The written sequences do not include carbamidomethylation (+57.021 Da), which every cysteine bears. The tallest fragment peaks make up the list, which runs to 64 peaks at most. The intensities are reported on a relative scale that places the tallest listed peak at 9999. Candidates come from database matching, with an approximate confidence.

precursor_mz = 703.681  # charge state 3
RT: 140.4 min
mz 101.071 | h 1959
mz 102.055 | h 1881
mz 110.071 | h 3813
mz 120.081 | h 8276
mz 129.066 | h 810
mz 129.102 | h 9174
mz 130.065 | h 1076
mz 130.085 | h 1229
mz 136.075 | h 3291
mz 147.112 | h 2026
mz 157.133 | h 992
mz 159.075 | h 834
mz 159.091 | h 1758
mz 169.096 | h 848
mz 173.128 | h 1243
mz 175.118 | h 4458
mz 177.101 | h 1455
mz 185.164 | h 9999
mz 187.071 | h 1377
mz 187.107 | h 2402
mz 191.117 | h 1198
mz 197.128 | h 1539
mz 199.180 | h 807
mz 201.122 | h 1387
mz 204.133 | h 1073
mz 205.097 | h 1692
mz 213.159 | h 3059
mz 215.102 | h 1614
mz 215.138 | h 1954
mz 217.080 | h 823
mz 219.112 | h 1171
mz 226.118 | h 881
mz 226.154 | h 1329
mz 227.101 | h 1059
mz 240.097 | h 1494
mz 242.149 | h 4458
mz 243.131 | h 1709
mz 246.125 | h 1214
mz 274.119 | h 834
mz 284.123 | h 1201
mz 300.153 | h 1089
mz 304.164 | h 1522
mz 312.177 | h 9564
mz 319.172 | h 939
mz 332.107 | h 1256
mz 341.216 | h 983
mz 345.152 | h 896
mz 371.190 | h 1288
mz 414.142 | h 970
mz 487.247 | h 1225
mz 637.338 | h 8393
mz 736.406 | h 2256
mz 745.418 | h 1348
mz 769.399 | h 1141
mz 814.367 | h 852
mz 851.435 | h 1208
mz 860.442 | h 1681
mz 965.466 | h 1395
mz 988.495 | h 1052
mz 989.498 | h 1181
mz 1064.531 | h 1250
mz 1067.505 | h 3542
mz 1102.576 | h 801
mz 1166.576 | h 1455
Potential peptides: {"(+43.01)-IVGELEQMVSEDVPLDHR": "90%"}
Chemical formula: C89H145N25O32S; Bonds covered: 7 of 17; From protein: Vigilin (HDLBP, Q00341); Position in protein: 1120-1137; Measured neutral mass: 2108.021 Da; Residues the ladder does not order: I1-M8, S10-E11, P14-D16
Fragment matches:
101.07 imm Q
102.06 imm E
110.07 imm H
129.10 a1
175.12 y1
205.10 y3-H2O²⁺
300.15 internal-GEL
312.18 y2
319.17 y5²⁺
332.11 internal-SED
371.19 internal-LEQ
637.34 y5
736.41 y6
851.44 y7
1067.51 y9
1166.58 y10

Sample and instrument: Source species: Homo sapiens. Cultured ZR-75-1 cells fractionated into cytoplasmic fraction, proteins digested with trypsin, label-free LC-MS/MS on a Q Exactive; duplicate injections per sample. The sample: strain: ZR-75-1; material: cultured breast cancer cells; health: breast carcinoma cell line; method: label-free LC-MS/MS, Q Exactive. Proteolytic enzyme: trypsin. The fragments were produced by HCD.